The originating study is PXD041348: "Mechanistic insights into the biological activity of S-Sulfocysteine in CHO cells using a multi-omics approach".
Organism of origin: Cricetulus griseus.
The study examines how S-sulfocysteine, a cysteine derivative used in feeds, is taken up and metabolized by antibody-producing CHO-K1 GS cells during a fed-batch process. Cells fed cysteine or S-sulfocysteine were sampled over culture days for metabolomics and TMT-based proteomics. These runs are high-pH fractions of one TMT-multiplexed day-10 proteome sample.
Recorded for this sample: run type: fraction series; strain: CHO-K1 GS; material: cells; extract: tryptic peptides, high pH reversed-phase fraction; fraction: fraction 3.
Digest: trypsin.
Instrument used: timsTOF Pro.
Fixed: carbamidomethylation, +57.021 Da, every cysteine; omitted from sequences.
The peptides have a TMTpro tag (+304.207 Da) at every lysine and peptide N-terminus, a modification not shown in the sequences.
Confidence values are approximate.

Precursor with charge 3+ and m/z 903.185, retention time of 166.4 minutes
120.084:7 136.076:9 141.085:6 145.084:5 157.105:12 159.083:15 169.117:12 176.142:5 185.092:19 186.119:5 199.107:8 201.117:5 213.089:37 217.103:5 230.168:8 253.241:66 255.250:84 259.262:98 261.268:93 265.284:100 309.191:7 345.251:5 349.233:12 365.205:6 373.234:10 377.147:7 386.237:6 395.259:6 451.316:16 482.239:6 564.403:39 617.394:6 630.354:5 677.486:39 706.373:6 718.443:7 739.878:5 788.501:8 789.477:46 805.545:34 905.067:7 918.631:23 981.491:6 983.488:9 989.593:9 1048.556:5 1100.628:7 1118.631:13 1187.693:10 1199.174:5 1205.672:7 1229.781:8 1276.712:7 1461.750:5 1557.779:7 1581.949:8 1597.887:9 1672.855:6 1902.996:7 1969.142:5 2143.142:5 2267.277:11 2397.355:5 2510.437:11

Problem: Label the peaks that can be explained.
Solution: 451.32 = y1+, 564.40 = y2+, 677.49 = y3+, 805.55 = y4+, 918.63 = y5+, 1229.78 = y8+, 617.39 = b3+, 718.44 = b4+, 789.48 = b5+, 989.59 = b7+, 1118.63 = b8+, 1205.67 = b9+, 1276.71 = b10+, 1903.00 = b16+, 1100.63 = b8-H2O+, 1461.75 = b12-NH3+

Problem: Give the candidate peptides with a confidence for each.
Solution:
* ALQTALSESADSPDVLQILK | almost certain

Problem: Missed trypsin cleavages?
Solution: None present.

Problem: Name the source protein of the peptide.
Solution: Tumor necrosis factor receptor type 1-associated DEATH domain protein (Tradd, A0A061I729), residues 44 to 63 (not unique: other genes encoding it, 1).

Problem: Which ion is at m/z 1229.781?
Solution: The peak at m/z 1229.781 is the ion y8+, which here means the last 8 residues (PDVLQILK), charge 1+.